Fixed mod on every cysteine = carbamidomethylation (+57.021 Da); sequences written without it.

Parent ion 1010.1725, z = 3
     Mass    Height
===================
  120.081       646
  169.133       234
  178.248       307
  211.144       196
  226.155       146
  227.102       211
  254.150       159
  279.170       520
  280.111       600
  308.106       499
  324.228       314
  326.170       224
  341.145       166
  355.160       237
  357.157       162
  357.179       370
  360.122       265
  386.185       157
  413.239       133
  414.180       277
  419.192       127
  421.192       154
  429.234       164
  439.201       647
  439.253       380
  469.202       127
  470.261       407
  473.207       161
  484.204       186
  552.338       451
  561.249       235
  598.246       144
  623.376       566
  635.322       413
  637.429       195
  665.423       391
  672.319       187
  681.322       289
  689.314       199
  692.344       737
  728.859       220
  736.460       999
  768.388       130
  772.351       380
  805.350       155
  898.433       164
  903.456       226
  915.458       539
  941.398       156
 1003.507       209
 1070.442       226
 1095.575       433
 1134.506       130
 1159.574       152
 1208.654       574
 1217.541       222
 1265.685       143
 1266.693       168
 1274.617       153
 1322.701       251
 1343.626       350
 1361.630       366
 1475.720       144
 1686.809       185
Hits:
#1 LPIIDIAPM[Oxidation]DIGGPEQEFGVDIGPVCFL 90%
Elemental formula: C138H214N30O42S2
Monoisotopic mass: 3027.4973 Da
Precursor mass error: -0.5 ppm
Share of listed intensity explained: 54%
Observed mass: 3027.496 Da
Assignments: 279.170 is y2, 439.201 is y3, 635.322 is y5, 692.344 is y6, 211.144 is b2, 324.228 is b3, 552.338 is b5, 665.423 is b6, 736.460 is b7, 1095.575 is b10, 1208.654 is b11, 1265.685 is b12, 1322.701 is b13, 421.192 is y3-H2O, 637.429 is a6, 254.150 is GPV internal, 341.145 is GGPE internal, 355.160 is PEQ internal, 357.157 is PVC internal, 360.122 is PM[Oxidation]D internal, 413.239 is IDIA internal, 414.180 is GPVC internal, 419.192 is FGVD internal, 439.253 is PIID internal, 473.207 is PM[Oxidation]DI internal, 484.204 is PEQE internal, 623.376 is PIIDIA internal, 120.081 is Imm-F, 1266.693 is b12 isotope

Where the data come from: Species sampled: Homo sapiens. Spatial proteomics of human lumbar intervertebral discs from a young and an aged cadaver, sampling 11 locations (outer and inner annulus fibrosus, nucleus pulposus and transition zone) across three disc levels to build a reference proteome and describe age-related changes. Experimental condition: material: intervertebral disc; extract: 4M guanidine hydrochloride extract, tryptic peptides; fraction: high pH reversed-phase fraction 2. Proteins were cut into peptides with trypsin. The instrument in this experiment was Orbitrap Fusion Lumos; ions were fragmented by HCD.